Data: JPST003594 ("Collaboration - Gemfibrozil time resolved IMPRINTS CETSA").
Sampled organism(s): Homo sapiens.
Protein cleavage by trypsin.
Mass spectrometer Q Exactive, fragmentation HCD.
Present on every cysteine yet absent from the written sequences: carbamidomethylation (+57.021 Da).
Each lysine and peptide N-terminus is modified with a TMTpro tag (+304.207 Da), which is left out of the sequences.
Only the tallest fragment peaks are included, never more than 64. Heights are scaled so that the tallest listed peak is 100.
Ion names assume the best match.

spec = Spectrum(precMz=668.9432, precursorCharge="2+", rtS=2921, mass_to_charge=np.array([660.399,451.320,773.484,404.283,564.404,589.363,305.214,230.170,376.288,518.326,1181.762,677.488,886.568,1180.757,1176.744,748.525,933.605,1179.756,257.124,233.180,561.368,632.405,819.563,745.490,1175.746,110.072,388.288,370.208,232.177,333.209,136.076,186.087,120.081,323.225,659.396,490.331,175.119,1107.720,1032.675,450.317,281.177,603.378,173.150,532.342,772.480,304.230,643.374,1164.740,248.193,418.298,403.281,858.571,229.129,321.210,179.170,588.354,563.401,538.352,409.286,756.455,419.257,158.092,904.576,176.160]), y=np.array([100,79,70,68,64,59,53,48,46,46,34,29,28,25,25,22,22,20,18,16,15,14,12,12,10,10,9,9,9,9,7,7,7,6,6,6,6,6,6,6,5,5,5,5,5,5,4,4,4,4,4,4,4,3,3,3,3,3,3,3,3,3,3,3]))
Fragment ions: 158.092: internal-NA-28; 186.087: internal-NA; 257.124: internal-NAA; 305.214: intact tag; 370.208: internal-NAAI; 376.288: a1; 404.283: b1; 451.320: y1; 490.331: a2; 518.326: b2; 561.368: a3; 564.404: y2; 589.363: b3; 632.405: a4; 643.374: b4-17; 660.399: b4; 677.488: y3; 745.490: a5; 748.525: y4; 756.455: b5-17; 773.484: b5; 819.563: y5; 858.571: a6; 886.568: b6; 933.605: y6
Candidate: VNAAILK (99%)
Modified residues: only the fixed ones | Molecular formula: C49[13C]14H111N11[15N]4O15 | Share of listed intensity explained: 70% | Bond coverage: 6 of 6 | Protein's organism: Homo sapiens | Measured neutral mass: 1335.872 Da | Termini: one end was not made by the enzyme